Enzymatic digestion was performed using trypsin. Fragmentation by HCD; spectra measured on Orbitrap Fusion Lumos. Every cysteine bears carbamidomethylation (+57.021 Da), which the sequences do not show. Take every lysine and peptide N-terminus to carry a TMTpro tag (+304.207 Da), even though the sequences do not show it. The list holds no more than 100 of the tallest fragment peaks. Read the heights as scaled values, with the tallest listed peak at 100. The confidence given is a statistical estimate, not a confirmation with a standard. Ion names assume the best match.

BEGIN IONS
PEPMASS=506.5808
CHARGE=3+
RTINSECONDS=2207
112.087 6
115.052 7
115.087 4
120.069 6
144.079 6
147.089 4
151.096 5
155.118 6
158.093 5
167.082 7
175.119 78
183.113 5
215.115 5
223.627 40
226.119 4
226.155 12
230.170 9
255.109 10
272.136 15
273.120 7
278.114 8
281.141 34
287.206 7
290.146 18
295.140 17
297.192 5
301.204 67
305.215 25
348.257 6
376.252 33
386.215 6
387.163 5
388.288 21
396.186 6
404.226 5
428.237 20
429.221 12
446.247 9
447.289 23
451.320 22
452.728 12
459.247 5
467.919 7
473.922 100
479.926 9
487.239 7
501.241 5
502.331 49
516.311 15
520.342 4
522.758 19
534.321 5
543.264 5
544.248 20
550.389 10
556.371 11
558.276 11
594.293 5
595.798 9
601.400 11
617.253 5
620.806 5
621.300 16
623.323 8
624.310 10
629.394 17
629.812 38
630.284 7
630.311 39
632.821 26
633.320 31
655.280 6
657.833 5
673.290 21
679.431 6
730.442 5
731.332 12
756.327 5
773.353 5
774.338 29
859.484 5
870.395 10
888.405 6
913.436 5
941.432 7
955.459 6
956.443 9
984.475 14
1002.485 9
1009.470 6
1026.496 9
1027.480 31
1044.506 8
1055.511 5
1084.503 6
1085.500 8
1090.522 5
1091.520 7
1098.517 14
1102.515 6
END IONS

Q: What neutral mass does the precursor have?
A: With 1.00728 as the proton mass, (m/z − 1.00728) × 3 = 1516.721 Da.

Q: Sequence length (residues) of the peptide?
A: Length: 10 residues.

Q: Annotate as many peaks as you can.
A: imm(R-17) 112.09, y1-17 158.09, y1 175.12, y3-17^2 215.12, y3^2 223.63, y2-18 272.14, y2-17 273.12, y4^2 281.14, y2 290.15, cleaved tag 305.22, a1 348.26, b1 376.25, internal-DRD 387.16, y6^2 396.19, y3-18 428.24, y3-17 429.22, y3 446.25, b2 447.29, y7^2 452.73, prec-98^3 473.92, y8-98^2 487.24, b3-98 516.31, y9-98^2 522.76, y4-18 543.26, y4-17 544.25, b9-98^2 623.32, b4-98 629.39, y5-17 673.29, b5-98 730.44, y6-18 773.35, y6-17 774.34, b6-98 859.48, y9-98 1044.51

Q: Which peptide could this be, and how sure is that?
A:
1. AAS[Phospho]LTEDRDR: 98%

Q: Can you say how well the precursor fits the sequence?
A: Expected m/z 506.5809; deviation -0.1 ppm.

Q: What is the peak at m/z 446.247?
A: The peak at m/z 446.247 comes from y3, that is, the last 3 residues (RDR), charge 1+.

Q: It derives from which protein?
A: Eukaryotic translation initiation factor 4 gamma 1 (EIF4G1, Q04637), residues 1207 to 1216.